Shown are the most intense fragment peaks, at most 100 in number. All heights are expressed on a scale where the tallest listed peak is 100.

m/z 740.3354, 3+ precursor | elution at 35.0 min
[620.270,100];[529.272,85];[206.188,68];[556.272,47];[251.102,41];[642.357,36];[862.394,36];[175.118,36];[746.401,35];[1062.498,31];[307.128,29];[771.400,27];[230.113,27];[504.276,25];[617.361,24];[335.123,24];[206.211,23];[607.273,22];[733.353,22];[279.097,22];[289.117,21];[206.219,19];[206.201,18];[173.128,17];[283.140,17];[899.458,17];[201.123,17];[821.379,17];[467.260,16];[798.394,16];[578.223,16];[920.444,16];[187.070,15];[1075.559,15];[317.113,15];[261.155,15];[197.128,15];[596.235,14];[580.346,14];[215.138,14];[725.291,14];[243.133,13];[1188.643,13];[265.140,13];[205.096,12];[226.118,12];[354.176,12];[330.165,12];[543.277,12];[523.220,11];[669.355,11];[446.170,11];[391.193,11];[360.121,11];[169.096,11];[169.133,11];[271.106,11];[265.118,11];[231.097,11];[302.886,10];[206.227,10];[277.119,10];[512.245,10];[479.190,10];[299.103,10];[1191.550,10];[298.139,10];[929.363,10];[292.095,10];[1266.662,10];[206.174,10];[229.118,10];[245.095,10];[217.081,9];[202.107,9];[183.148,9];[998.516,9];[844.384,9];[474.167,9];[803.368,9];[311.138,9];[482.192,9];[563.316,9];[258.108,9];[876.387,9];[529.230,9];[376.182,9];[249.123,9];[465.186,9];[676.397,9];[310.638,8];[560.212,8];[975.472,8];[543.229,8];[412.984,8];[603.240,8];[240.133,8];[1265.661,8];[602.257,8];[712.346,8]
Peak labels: 261.155 -> y2+ | 307.128 -> a2+ | 310.638 -> y5++ | 317.113 -> b2-H2O+ | 330.165 -> internal-ESI | 335.123 -> b2+ | 360.121 -> internal-PM(ox)D | 376.182 -> y3+ | 474.167 -> internal-PM(ox)DN | 482.192 -> b3+ | 523.220 -> y4+ | 556.272 -> y5-CH4SO+ | 578.223 -> b5-H2O+ | 596.235 -> b5+ | 602.257 -> y5-H2O+ | 603.240 -> y5-NH3+ | 620.270 -> y5+ | 669.355 -> y6-CH4SO+ | 725.291 -> b6-H2O+ | 733.353 -> y6+ | 798.394 -> y7-CH4SO+ | 803.368 -> y14-H2O++ | 844.384 -> y7-H2O+ | 862.394 -> y7+ | 929.363 -> b8+ | 975.472 -> y8+ | 998.516 -> y9-CH4SO+ | 1062.498 -> y9+ | 1191.550 -> y10+
Sequence: (ac)-EYFGGFGEVESIELPM(ox)DNK
Confidence: very likely, 85%
Mods: acetylation on the N-terminus and oxidation on M16
Chemical formula: C99H143N21O35S
Monoisotopic mass: 2217.9776 Da
Precursor mass error: +3.0 ppm
Share of listed intensity explained: 32%
Bonds covered: 13 of 18
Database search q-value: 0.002
Organism: Mus musculus
Measured neutral mass: 2217.984 Da
Order not fixed by the main ion series: E1-Y2, F6-E8, N18-K19

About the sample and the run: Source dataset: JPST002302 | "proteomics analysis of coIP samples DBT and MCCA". The origin of the sample is Mus musculus. Sample details: genotype: wild type; treatment: anti-MCCA antibody pull-down. Digestion: trypsin. Acquisition details: instrument Q Exactive, fragmentation HCD.